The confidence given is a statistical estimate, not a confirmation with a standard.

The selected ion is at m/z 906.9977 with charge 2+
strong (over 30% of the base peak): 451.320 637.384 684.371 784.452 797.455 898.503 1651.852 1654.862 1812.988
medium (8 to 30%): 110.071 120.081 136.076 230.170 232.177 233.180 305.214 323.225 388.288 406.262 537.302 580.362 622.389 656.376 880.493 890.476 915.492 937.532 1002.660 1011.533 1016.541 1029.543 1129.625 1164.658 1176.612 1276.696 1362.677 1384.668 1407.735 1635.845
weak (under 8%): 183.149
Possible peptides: {"(tmtpro)-TMFLTMFGEK(tmtpro)": 0.99}
Chemical formula: C71[13C]14H135N13[15N]4O21S2 | Share of listed intensity explained: 65% | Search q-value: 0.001 | Observed mass: 1811.981 Da | Termini: one end was not made by the enzyme | Residues the ladder does not order: none
Interpreted peaks:
prec: 1812.99
y1: 451.32
b3: 684.37
b5: 898.50
b4: 797.46
y3: 637.38
y4: 784.45
y6: 1016.54
b7: 1176.61
intact tag: 305.21
y5: 915.49
b2: 537.30
b1: 406.26
b6: 1029.54
y7: 1129.63
F immonium: 120.08
b6-H2O: 1011.53
b5-H2O: 880.49
a3: 656.38
b9: 1362.68
y2: 580.36
y8: 1276.70
y9: 1407.74

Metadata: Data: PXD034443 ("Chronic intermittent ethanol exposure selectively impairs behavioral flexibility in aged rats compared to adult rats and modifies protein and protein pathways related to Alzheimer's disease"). The specimen is from Rattus norvegicus. Sample conditions: material: hippocampus; time: aged (70 weeks old at start); tmt mix: ethanol gavage and water gavage rats; fraction: 24. Cleavage enzyme: trypsin. The spectra were recorded on Q Exactive HF.